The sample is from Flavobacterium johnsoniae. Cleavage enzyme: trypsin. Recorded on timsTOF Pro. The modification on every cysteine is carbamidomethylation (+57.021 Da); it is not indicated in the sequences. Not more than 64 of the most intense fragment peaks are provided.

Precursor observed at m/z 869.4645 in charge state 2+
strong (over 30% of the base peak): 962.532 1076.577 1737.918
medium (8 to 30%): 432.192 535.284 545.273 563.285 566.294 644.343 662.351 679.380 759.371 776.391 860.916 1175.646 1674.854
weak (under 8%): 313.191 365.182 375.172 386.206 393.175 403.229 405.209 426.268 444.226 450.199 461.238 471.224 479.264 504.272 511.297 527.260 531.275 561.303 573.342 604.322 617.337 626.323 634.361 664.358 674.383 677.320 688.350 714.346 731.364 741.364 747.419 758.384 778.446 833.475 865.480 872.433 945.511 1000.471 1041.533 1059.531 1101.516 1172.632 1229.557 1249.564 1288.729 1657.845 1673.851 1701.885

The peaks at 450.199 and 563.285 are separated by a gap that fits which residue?
Between the peaks lies a gap of 113.086, matching leucine or isoleucine (L/I), for which the residue mass is 113.084.

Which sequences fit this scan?
TGSFGLVNPSVLYQQK 99%

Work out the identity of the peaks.
- 365.182: a4+
- 386.206: y3-NH3+
- 393.175: b4+
- 403.229: y3+
- 432.192: b5-H2O+
- 450.199: b5+
- 545.273: b6-H2O+
- 563.285: b6+
- 566.294: y4+
- 634.361: a7+
- 644.343: b7-H2O+
- 662.351: b7+
- 679.380: y5+
- 758.384: b8-H2O+
- 759.371: b8-NH3+
- 776.391: b8+
- 778.446: y6+
- 865.480: y7+
- 945.511: y8-NH3+
- 962.532: y8+
- 1041.533: b11-H2O+
- 1076.577: y9+
- 1172.632: b12+
- 1175.646: y10+
- 1288.729: y11+
- 1737.918: precursor+

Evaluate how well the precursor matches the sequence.
Against the calculated m/z of 869.4621, the error is +2.7 ppm.

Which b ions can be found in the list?
b4, b5, b6, b7, b8 and b12.

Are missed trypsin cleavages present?
No missed sites.

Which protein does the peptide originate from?
Outer membrane cobalamin receptor protein (SAMN05444388_10111, A0A1M5FM86), residues 193 to 208.